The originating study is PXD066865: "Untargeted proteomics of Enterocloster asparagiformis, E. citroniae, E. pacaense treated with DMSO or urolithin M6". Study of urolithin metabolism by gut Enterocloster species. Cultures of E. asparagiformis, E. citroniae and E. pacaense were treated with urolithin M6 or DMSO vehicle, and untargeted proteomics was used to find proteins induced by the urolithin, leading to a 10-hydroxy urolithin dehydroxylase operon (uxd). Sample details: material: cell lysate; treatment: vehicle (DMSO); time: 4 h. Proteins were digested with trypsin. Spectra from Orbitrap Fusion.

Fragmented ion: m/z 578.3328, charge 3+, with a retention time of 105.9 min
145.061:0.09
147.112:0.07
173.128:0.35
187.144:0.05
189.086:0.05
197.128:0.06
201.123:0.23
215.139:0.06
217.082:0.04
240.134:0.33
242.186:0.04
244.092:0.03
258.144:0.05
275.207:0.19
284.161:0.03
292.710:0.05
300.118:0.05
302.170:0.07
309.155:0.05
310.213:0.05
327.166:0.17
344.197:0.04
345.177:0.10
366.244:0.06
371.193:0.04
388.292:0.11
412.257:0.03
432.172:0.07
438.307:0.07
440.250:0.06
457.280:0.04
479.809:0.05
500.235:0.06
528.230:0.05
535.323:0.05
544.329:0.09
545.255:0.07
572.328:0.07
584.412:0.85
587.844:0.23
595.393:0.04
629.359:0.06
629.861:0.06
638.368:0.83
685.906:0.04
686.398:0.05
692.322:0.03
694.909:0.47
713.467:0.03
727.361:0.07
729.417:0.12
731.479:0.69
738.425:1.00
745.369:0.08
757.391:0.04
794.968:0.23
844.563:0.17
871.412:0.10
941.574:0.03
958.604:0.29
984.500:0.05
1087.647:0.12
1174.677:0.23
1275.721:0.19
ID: GSLSITSENIFPVIKK, secure
Molecular formula: C79H133N19O24
Precursor error: -0.3 ppm
Matched intensity: 93%
Bond coverage: 13 of 15
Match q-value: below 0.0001
Observed mass: 1731.977 Da
Order not fixed by the main ion series: G1-S2, P12-V13
Peak assignments:
738.425 y13++
584.412 y5+
638.368 y11++
731.479 y6+
694.909 y12++
173.128 int(SL-CO)
240.134 b3-H2O+
958.604 y8+
587.844 y10++
1174.677 y10+
794.968 y14++
201.123 int(SL)
1275.721 y11+
275.207 y2+
844.563 y7+
327.166 b4-H2O+
1087.647 y9+
729.417 y13-H2O++
388.292 y3+
345.177 b4+
871.412 b9-H2O+
544.329 y9++
145.061 b2+
302.170 int(SIT)
147.112 y1+
438.307 int(PVIK)
572.328 p-H2O+++
432.172 int(TSEN)
629.861 y11-H2O++ isotope
197.128 int(PV)
629.359 y11-H2O++
440.250 b5-H2O+
366.244 y6++
215.139 int(IT)
292.710 y5++
479.809 y8++
984.500 b10-H2O+
686.398 y12-NH3++
187.144 int(IT-CO)
258.144 b3+
535.323 y9-H2O++
310.213 int(PVI)
189.086 int(TS)
242.186 int(IK)
685.906 y12-H2O++
457.280 int(IFPV)
217.082 int(SE)
344.197 int(FPV)
284.161 int(SIT-H2O)
941.574 y8-NH3+
244.092 int(EN)